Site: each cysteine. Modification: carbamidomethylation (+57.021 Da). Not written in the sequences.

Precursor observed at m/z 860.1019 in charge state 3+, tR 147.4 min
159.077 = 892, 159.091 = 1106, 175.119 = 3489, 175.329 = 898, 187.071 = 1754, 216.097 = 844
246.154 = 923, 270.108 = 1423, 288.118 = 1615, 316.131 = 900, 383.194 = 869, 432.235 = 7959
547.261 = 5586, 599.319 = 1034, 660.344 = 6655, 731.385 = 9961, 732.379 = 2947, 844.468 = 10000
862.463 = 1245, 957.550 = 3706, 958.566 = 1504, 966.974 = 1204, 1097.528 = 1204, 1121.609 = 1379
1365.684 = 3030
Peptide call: GETINTPSMLAVEDYLLALDWAR [firm]
Theoretical neutral mass: 2577.2785 Da; Backbone bonds with an ion: 11 of 22; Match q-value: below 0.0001; Protein match: phosphoserine transaminase (SPO3354, Q5LN58); Measured neutral mass: 2577.284 Da; Order not fixed by the main ion series: G1-E2, I4-A11, V12-Y15
Marked peaks: 159.08 (a2); 159.09 (immonium W); 175.12 (y1); 187.07 (b2); 216.10 (int(NT)); 246.15 (y2); 270.11 (b3-H2O); 288.12 (b3); 316.13 (int(PSM)); 383.19 (b4-H2O); 432.24 (y3); 547.26 (y4); 599.32 (int(PSMLAV)); 660.34 (y5); 731.39 (y6); 732.38 (y12++); 844.47 (y7); 957.55 (y8); 1097.53 (b11-H2O)

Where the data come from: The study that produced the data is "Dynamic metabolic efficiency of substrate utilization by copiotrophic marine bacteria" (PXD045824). Species in the dataset: Alteromonas macleodii and Ruegeria pomeroyi DSS-3. Conditions of this sample: strain: DSS-3; material: cells; medium: acetate. Protease used: trypsin. Mass spectrometer used: Orbitrap Fusion.